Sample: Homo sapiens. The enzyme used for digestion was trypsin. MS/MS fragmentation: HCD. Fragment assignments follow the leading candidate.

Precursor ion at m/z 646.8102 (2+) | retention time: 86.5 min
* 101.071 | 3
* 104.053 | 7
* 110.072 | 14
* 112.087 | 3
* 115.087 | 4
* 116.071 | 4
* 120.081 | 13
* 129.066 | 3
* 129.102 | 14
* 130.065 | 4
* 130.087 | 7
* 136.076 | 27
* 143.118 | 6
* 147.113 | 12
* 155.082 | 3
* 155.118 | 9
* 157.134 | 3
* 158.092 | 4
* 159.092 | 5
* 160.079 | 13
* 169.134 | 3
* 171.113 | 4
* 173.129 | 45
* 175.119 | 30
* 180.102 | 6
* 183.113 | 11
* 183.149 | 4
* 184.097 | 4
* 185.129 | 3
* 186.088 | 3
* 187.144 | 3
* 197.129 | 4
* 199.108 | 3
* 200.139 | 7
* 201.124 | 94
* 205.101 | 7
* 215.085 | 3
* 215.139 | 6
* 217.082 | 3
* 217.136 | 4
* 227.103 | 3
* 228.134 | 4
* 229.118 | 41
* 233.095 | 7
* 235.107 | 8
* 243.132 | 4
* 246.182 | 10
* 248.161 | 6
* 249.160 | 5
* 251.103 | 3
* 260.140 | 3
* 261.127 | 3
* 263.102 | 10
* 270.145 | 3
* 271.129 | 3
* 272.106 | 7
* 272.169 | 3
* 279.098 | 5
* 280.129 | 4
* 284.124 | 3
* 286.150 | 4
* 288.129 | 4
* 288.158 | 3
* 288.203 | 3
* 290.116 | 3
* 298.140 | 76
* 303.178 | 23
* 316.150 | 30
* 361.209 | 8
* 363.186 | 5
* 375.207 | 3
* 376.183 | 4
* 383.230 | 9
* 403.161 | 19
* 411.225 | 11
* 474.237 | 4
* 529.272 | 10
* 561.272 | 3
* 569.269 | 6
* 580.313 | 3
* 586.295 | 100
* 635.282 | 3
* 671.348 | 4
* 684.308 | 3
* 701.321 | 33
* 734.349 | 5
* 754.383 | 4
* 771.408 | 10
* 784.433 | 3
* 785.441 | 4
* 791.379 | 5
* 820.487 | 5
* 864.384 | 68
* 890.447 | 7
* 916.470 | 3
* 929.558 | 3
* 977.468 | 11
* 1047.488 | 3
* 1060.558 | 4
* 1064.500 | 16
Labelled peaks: 101.071 [Imm-Q], 112.087 [Imm-R-NH3], 136.076 [Imm-Y], 155.082 [internal-GP], 158.092 [y(1)-NH3], 175.119 [y(1)], 199.108 [internal-PE-CO], 201.124 [a(2)], 227.103 [internal-PE], 229.118 [b(2)], 251.103 [internal-YD-CO], 279.098 [internal-YD], 284.124 [internal-GPE], 286.150 [y(2)-NH3], 288.158 [a(3)], 298.140 [b(3)-H2O], 303.178 [y(2)], 316.150 [b(3)], 411.225 [b(4)-H2O], 529.272 [y(4)], 569.269 [y(5)-NH3], 586.295 [y(5)], 701.321 [y(6)], 864.384 [y(7)], 977.468 [y(8)], 1064.500 [y(9)]
Candidate: N[Deamidated]LSIYDGPEQR (prob. 0.99)
Modifications: deamidation on N1 | Bond coverage: 8 of 10 | Species: Homo sapiens | Observed mass: 1291.606 Da | Residues the ladder does not order: N1-L2, P8-E9